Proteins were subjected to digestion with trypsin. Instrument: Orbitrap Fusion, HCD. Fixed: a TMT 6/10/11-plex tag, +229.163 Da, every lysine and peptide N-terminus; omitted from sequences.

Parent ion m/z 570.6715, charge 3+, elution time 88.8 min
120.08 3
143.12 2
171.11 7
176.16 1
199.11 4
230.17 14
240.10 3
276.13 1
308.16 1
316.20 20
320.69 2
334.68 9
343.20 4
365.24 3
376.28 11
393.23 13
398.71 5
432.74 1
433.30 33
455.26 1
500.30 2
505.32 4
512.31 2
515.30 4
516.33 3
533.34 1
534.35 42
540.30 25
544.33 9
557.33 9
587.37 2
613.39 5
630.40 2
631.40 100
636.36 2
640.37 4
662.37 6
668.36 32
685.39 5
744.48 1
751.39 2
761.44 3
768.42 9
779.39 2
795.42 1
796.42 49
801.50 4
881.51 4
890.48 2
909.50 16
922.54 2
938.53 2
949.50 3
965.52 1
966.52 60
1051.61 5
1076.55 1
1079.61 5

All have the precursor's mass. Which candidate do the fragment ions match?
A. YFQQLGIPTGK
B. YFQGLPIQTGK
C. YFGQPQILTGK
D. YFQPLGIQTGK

(A)

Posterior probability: 99%
Assignments: 120.08 is Imm-F | 143.12 is int(LG-CO) | 171.11 is int(LG) | 199.11 is int(PT) | 230.17 is intact tag | 276.13 is int(FQ) | 316.20 is y_4++ | 365.24 is a_1 | 376.28 is y_1 | 393.23 is b_1 | 433.30 is y_2 | 512.31 is a_2 | 516.33 is y_3-H2O | 534.35 is y_3 | 540.30 is b_2 | 613.39 is y_4-H2O | 631.40 is y_4 | 640.37 is a_3 | 668.36 is b_3 | 744.48 is y_5 | 768.42 is a_4 | 779.39 is b_4-NH3 | 796.42 is b_4 | 801.50 is y_6 | 881.51 is a_5 | 909.50 is b_5 | 938.53 is a_6 | 949.50 is b_6-NH3 | 966.52 is b_6 | 1051.61 is a_7 | 1079.61 is b_7